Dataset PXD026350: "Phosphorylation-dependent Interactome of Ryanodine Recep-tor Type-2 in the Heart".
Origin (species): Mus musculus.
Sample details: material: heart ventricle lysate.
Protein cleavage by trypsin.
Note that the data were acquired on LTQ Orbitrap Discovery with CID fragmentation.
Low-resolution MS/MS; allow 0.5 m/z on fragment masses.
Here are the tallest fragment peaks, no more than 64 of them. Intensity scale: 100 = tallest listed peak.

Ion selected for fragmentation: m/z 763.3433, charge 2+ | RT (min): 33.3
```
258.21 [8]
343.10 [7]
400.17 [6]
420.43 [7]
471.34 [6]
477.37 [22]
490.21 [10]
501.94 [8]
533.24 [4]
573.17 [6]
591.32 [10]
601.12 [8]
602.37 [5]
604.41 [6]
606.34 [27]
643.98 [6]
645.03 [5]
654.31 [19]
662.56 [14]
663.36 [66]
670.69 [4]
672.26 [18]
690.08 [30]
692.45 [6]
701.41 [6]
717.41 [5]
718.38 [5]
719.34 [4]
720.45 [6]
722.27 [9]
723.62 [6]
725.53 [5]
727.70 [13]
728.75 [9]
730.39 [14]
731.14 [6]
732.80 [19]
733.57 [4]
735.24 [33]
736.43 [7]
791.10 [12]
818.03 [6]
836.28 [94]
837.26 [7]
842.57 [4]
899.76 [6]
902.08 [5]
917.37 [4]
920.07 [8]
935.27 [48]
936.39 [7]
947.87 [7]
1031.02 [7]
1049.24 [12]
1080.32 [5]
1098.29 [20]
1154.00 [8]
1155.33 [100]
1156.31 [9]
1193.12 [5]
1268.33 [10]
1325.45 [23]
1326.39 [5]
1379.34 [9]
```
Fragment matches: 477.37 y5+, 606.34 y6+ +E, 735.24 y7+ +E, 836.28 y8+ +T, 935.27 y9+ +V, 1098.29 y10+ +M[Dioxidation], 1155.33 y11+ +G, 1268.33 y12+ +L, 1325.45 y13+ +G, 663.36 y13++, 727.70 y14++ +E, 591.32 b6+, 690.08 b7+ +V, 791.10 b8+ +T, 920.07 b9+ +E, 1049.24 b10+ +E, 1379.34 b14+, 917.37 y9-H2O+, 1080.32 y10-H2O+, 654.31 y13-H2O++, 573.17 b6-H2O+, 672.26 b7-H2O+, 343.10 a4+, 400.17 a5+, 736.43 y7+ M+1, 837.26 y8+ M+1, 936.39 y9+ M+1, 1156.31 y11+ M+1, 1326.39 y13+ M+1
Candidates:
1. AEGLGM[Dioxidation]VTEEGSGEK (90%)
Modifications: dioxidation on M6; Elemental formula: C60H100N16O28S; Precursor mass error: +7.0 ppm; Cleavages seen: 11 of 14; Source protein: Ryanodine receptor 2 (Ryr2, E9Q401); Protein positions: 3813-3827; Taxon: Mus musculus; Residues whose order the peaks leave open: G11-E14